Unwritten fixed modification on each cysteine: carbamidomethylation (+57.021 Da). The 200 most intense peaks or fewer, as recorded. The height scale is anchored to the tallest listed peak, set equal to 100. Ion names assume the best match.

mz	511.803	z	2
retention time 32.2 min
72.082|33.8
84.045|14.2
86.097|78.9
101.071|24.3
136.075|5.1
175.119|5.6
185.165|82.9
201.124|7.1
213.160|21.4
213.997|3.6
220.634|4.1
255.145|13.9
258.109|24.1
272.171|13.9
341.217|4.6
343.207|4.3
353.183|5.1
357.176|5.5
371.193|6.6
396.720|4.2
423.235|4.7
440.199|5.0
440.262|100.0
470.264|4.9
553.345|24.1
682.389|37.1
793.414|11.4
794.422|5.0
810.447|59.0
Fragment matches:
y(1) +R 175.119
y(2) +P 272.171
y(3) +A 343.207
y(4) +P 440.262
y(4) 2+ 220.634
y(5) +I 553.345
y(6) +E 682.389
y(7) +Q 810.447
b(2) +LV 213.160
b(3) +Q 341.217
b(4) +E 470.264
y(2)-NH3 255.145
y(4)-NH3 423.235
y(7)-NH3 793.414
y(7)-H2O 2+ 396.720
a(2) 185.165
QE internal 258.109
QEI-H2O internal 353.183
VQE internal 357.176
QEI internal 371.193
imm V 72.082
imm E-H2O 84.045
imm L/I 86.097
imm Q 101.071
y(7)-NH3 M+1 794.422
Rank 1: LVQEIPAPR [almost certain]
Intensity explained: 97%; Bonds covered: 7 of 8; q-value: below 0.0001

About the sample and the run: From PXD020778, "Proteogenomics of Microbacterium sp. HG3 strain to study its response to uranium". The sample was prepared from Microbacterium sp. Conditions of this sample: strain: HG3. Digestion of the proteins employed trypsin. Data acquired on Q Exactive HF.